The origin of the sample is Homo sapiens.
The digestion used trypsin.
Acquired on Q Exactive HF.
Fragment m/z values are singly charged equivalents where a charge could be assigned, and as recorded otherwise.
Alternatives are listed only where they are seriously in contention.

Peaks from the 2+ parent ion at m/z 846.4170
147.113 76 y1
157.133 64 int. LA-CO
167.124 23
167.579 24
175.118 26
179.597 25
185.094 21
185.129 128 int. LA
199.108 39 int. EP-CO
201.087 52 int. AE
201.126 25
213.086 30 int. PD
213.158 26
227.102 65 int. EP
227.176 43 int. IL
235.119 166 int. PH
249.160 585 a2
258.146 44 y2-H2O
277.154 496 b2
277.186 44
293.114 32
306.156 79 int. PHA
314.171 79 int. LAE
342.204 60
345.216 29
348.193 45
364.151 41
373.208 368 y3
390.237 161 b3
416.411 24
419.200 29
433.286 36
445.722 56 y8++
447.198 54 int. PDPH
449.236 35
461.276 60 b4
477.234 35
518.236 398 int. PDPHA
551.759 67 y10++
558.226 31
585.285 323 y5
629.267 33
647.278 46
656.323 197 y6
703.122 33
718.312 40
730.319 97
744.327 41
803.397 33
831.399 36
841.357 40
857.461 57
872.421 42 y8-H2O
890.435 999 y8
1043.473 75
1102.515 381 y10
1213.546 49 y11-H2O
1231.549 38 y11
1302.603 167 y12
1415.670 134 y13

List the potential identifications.
YILAEPDPHAPDPEK - almost certain, 99%

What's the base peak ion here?
That peak, m/z 890.435, is y8: the last 8 residues (PHAPDPEK), charge 1+.

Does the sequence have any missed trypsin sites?
None.

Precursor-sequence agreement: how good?
The calculated m/z is 846.4174, so the error is -0.5 ppm.